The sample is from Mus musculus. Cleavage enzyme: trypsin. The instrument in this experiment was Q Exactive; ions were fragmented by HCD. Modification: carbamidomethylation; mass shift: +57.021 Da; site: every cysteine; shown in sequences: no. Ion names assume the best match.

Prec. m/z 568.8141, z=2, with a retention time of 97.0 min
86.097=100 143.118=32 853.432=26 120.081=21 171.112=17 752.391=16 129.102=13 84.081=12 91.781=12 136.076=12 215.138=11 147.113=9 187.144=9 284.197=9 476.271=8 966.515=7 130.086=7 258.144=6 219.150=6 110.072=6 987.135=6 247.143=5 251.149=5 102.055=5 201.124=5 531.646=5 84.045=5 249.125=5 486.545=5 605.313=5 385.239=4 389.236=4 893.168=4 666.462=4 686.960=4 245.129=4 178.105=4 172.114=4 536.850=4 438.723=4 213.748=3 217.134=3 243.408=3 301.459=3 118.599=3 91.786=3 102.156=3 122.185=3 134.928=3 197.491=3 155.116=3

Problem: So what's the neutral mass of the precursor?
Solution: From (m/z − 1.00728) × 2 we get 1135.614 Da.

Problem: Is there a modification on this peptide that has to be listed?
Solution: None.

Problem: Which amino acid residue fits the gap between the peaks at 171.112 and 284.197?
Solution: The peaks are 113.085 apart, matching leucine or isoleucine (L/I) with residue mass 113.084.

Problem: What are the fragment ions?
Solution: 147.113 -> y1, 389.236 -> y3, 476.271 -> y4, 605.313 -> y5, 853.432 -> y7, 966.515 -> y8, 171.112 -> b2, 284.197 -> b3, 129.102 -> y1-H2O, 130.086 -> y1-NH3, 258.144 -> y2-H2O, 143.118 -> a2, 187.144 -> IT-CO internal, 201.124 -> SL internal, 215.138 -> IT internal, 249.125 -> TF internal, 84.045 -> imm E-H2O, 84.081 -> imm K-NH3, 86.097 -> imm L/I, 102.055 -> imm E, 120.081 -> imm F, 172.114 -> b2 iso1

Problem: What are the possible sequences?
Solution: GLITFESLEK, probability 0.99

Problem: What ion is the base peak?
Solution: The peak at m/z 86.097 comes from imm L/I, that is, the immonium ion of leucine or isoleucine.

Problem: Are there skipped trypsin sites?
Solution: No.